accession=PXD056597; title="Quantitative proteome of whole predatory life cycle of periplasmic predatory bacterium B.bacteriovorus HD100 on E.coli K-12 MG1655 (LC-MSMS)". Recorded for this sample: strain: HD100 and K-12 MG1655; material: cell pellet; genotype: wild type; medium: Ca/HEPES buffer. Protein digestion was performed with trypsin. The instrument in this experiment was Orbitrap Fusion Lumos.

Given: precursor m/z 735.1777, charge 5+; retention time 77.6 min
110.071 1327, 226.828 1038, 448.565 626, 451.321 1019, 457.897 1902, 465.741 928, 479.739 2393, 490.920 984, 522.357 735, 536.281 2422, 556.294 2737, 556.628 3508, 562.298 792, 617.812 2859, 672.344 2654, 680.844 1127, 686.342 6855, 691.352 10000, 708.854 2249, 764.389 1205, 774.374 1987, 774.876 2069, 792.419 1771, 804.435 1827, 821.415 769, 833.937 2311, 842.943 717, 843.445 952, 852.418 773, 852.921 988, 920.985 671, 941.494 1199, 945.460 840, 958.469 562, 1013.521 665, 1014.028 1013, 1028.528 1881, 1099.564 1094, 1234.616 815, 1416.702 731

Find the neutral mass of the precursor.
The expression (m/z − 1.00728) × 5 evaluates to 3670.852 Da.

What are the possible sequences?
[TMTpro]-GWTDGHLYHVITVGQGVMGPYASHIPQQYR
Probability correct: 0.99
Other candidates: none

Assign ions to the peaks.
y5 691.352, b9^2 686.342, b8^2 617.812, b7^2 536.281, b6^2 479.739, b12-H2O^2 833.937, y12^2 708.854, y13^2 isotope 774.876, y13^2 774.374, b9^3 457.897, y8 1028.528, y6 804.435, b11^2 792.419, imm. H 110.071, b4 764.389, y7 941.494, y9 1099.564, b16^2 isotope 1014.028, y15^2 isotope 852.921, b10^3 490.920, b12^2 isotope 843.445, b8 1234.616, b12^3 562.298, y15^2 852.418, b5 821.415, y12 1416.702, b12^2 842.943, b14^2 920.985, b16^2 1013.521, b6 958.469